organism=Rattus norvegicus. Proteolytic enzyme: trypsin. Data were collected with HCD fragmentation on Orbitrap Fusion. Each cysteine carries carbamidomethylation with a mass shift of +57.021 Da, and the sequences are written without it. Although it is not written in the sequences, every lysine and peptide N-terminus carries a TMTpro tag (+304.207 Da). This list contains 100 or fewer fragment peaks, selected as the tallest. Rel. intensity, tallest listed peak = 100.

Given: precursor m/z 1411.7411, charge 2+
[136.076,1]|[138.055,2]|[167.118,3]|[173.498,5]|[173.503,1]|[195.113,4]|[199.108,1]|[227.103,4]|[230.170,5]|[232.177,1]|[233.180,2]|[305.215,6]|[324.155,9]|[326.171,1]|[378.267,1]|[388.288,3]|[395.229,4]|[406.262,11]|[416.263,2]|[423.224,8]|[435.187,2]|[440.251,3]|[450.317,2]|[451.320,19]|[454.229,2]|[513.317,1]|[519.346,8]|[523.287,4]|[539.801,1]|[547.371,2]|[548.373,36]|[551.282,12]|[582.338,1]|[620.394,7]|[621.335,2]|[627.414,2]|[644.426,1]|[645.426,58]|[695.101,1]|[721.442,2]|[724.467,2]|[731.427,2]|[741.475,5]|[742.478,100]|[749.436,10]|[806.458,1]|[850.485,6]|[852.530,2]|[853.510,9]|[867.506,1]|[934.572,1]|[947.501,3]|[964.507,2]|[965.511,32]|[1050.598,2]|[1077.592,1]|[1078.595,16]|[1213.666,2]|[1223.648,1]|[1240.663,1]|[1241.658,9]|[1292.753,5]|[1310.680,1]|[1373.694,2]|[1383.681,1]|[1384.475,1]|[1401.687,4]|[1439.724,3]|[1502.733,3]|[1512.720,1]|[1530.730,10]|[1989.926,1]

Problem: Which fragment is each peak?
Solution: 451.320 (y1 +K) | 548.373 (y2 +P) | 645.426 (y3 +P) | 742.478 (y4 +P) | 1292.753 (y9) | 406.262 (b1 +T) | 519.346 (b2 +L) | 620.394 (b3 +T) | 749.436 (b4 +E) | 850.485 (b5 +T) | 965.511 (b6 +D) | 1078.595 (b7 +L) | 1241.658 (b8 +Y) | 1401.687 (b9 +C) | 1530.730 (b10 +E) | 627.414 (y3-H2O) | 724.467 (y4-H2O) | 853.510 (y5-NH3) | 731.427 (b4-H2O) | 947.501 (b6-H2O) | 1223.648 (b8-H2O) | 1383.681 (b9-H2O) | 1512.720 (b10-H2O) | 378.267 (a1) | 721.442 (a4) | 1050.598 (a7) | 1213.666 (a8) | 1373.694 (a9) | 1502.733 (a10) | 167.118 (int PP-CO) | 195.113 (int PP) | 199.108 (int EP-CO) | 227.103 (int EP) | 324.155 (int EPP) | 326.171 (int PEV) | 423.224 (int PPEV) | 454.229 (int PEVQ) | 551.282 (int PPEVQ) | 136.076 (Imm-Y) | 305.215 (intact tag)

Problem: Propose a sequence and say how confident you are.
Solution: {"TLTETDLYCEPPEVQPPPK": "confident"}

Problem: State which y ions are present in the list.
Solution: y1, y2, y3, y4 and y9.